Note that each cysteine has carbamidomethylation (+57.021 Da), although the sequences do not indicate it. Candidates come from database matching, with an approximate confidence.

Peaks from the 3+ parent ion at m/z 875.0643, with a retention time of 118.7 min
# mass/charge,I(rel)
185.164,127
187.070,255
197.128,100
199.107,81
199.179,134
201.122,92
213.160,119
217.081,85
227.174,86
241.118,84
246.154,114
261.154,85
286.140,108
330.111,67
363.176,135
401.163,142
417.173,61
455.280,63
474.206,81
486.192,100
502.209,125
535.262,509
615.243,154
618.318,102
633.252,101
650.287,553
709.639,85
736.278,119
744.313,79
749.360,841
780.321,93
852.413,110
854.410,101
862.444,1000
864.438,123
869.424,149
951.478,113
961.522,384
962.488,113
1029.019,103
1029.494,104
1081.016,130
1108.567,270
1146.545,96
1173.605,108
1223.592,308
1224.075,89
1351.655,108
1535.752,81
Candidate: DAVDTMFSYNQQDFVIVDTAGMR
Assignment confidence: 99%
PTMs: none; Precursor mass error: -0.7 ppm; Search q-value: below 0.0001; Observed mass: 2622.171 Da; Order taken from the database: D1-A2, S8-Q11, T19-A20, G21-R23
Assignments: int. VI-CO (185.164), b2+ (187.070), int. VI (213.160), int. DT (217.081), b3+ (286.140), y3+ (363.176), b4+ (401.163), int. NQQD (486.192), b5+ (502.209), y5+ (535.262), b6-H2O+ (615.243), b6+ (633.252), y6+ (650.287), y7+ (749.360), b7+ (780.321), y8+ (862.444), y9+ (961.522), y10+ (1108.567), y11+ (1223.592), y12+ (1351.655)

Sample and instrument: The biological material was derived from Bacillus atrophaeus ATCC 9372. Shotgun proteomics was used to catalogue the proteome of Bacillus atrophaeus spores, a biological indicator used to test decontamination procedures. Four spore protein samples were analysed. Conditions of this sample: strain: ATCC 9372; material: spores; extract: SDS-PAGE single band, trypsin digest. Digestion protease: trypsin. The instrument in this experiment was Q Exactive HF.